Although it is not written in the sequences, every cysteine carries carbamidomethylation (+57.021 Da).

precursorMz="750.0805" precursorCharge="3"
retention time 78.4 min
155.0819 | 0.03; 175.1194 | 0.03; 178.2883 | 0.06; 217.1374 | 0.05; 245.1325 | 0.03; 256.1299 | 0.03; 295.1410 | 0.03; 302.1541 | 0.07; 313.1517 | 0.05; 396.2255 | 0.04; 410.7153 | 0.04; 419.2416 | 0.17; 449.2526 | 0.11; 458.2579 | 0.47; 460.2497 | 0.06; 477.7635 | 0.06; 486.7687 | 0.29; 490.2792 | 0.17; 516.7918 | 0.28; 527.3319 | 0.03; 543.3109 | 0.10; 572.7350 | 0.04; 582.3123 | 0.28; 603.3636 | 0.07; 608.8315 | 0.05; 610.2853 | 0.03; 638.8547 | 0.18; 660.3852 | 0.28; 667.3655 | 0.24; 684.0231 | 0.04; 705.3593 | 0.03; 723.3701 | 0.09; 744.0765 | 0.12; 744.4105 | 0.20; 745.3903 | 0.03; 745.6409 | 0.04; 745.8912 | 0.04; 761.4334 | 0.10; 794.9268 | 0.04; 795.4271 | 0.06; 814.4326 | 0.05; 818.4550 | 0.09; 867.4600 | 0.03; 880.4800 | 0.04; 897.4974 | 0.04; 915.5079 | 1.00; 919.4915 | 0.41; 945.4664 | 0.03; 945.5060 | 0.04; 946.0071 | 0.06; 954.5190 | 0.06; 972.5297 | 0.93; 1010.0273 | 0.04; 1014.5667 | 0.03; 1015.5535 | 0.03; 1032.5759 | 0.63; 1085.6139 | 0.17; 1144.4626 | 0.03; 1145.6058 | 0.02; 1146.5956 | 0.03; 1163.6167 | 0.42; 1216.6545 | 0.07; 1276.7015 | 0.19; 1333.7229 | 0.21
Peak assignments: 155.0819 [int(GP)], 175.1194 [y1], 217.1374 [int(IM-CO)], 245.1325 [int(IM)], 256.1299 [int(PGT)], 302.1541 [int(MIG)], 313.1517 [int(GPGT)], 396.2255 [b4], 419.2416 [y3], 449.2526 [y9-H2O^2], 458.2579 [y9^2], 477.7635 [y10-H2O^2], 486.7687 [y10^2], 490.2792 [y4], 543.3109 [y11^2], 603.3636 [y5], 608.8315 [y12^2], 610.2853 [int(PANPET)], 660.3852 [y6], 705.3593 [b7-H2O], 723.3701 [b7], 744.0765 [p-H2O^3], 744.4105 [p-NH3^3], 761.4334 [y7], 818.4550 [y8], 897.4974 [y9-H2O], 915.5079 [y9], 919.4915 [b9], 954.5190 [y10-H2O], 972.5297 [y10], 1014.5667 [b10-H2O], 1015.5535 [b10-NH3], 1032.5759 [b10], 1085.6139 [y11], 1145.6058 [b11-H2O], 1146.5956 [b11-NH3], 1163.6167 [b11], 1216.6545 [y12], 1276.7015 [b12], 1333.7229 [b13]
Call: LPANPETPVIMIGPGTGIAPFR, probability 0.95
Modified residues: none
Molecular formula: C103H166N26O28S
Theoretical neutral mass: 2247.2086 Da
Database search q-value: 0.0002
Species: Escherichia coli
Observed mass: 2247.220 Da

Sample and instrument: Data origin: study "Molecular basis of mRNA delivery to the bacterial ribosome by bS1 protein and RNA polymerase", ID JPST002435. Derived from Escherichia coli. The sample: fraction: peptide SEC fraction 7. Peptides were generated by digestion with trypsin. The instrument was Orbitrap Fusion Lumos, and the fragmentation method was HCD.